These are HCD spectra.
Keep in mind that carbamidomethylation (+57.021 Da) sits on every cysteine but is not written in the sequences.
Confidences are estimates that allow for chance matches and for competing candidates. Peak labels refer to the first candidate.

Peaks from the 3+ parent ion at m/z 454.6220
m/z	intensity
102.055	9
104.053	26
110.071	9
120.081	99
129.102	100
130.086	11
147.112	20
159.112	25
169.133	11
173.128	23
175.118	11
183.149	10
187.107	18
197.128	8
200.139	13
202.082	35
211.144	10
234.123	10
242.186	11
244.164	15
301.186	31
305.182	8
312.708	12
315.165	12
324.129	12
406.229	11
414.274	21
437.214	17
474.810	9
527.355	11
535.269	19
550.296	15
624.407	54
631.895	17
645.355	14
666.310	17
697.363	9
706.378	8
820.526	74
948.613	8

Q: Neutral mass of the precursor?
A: 1360.844 Da. Working: subtract the proton mass 1.00728 from the m/z, then multiply by 3.

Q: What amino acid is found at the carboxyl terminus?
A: K (lysine).

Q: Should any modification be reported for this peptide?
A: Modifications to report: none.

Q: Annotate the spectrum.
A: 147.112: y1 +K | 244.164: y2 +P | 301.186: y3 +G | 414.274: y4 +I | 527.355: y5 +L | 624.407: y6 +P | 312.708: y6++ | 820.526: y8 +PV | 948.613: y9 +K | 474.810: y9++ | 631.895: y12++ +SNL | 187.107: b2 +VS | 129.102: y1-H2O | 130.086: y1-NH3 | 159.112: a2 | 315.165: internal-SNL

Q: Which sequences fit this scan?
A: VSNLKPVPLIGPK (confidence 99%)

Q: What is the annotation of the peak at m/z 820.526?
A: Ion: y8. m/z: 820.526. Corresponds to the last 8 residues (PVPLIGPK), charge 1+.

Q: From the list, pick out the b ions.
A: b2.